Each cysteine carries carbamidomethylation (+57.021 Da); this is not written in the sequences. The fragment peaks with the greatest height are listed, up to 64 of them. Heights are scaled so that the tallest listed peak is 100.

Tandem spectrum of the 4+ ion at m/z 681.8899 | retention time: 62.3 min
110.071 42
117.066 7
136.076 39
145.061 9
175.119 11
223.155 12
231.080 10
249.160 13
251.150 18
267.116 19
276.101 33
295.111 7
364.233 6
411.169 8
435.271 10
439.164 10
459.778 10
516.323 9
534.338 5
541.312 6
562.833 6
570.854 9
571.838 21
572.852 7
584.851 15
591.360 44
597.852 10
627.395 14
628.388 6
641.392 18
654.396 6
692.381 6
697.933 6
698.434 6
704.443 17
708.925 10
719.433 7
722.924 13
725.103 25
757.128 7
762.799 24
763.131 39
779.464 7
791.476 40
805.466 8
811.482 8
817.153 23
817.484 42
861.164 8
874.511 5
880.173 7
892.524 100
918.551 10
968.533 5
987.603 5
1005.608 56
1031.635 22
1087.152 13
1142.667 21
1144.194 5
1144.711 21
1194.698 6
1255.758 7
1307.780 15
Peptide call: SGMYLGEIVRHILLHLTSLGVLFR
How sure: 99%
Alternative assignments: -
Modifications: none
Elemental formula: C126H206N34O31S
Error: -0.1 ppm
Intensity explained: 70%
Protein match: Hexokinase-3 (HK3, P52790)
Position in protein: 752-775
Taxon: Homo sapiens
Order not fixed by the main ion series: S1-G2, G6-L13, L22-F23
Annotated peaks: 110.071 = immonium H, 117.066 = a2, 136.076 = immonium Y, 145.061 = b2, 175.119 = y1, 223.155 = int(HI-CO), 251.150 = int(HI), 267.116 = int(MY-CO), 276.101 = b3, 295.111 = int(MY), 364.233 = int(HIL), 411.169 = a4, 435.271 = y3, 439.164 = b4, 534.338 = y4, 562.833 = y10-H2O 2+, 571.838 = y10 2+, 591.360 = y5, 704.443 = y6, 725.103 = y19 3+, 762.799 = y20 3+, 763.131 = y20 3+ isotope, 791.476 = y7, 817.153 = y21 3+, 817.484 = y21 3+ isotope, 874.511 = y8-H2O, 892.524 = y8, 987.603 = y9-H2O, 1005.608 = y9, 1087.152 = y19 2+, 1142.667 = y10, 1255.758 = y11

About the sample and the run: organism=Homo sapiens. Fragmentation was done with HCD.